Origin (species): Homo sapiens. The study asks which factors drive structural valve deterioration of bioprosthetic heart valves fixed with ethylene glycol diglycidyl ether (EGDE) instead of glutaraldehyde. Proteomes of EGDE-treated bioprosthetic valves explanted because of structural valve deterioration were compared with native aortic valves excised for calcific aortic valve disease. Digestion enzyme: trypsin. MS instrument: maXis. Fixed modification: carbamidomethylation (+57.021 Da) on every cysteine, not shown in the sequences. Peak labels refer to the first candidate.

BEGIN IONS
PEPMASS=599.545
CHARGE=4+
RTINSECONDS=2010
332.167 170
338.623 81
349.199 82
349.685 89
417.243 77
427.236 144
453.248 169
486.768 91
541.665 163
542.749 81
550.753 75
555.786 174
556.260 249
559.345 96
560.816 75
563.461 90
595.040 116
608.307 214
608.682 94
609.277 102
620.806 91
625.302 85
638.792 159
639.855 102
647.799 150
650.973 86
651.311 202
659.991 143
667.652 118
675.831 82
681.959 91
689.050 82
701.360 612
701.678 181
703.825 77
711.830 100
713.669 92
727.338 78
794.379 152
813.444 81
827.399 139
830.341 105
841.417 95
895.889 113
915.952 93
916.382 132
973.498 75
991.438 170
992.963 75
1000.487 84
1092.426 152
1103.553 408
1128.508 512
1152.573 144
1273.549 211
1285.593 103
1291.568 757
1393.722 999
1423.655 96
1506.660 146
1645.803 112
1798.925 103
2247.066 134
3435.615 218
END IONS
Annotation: no ion series assigned
Top candidate: no reliable match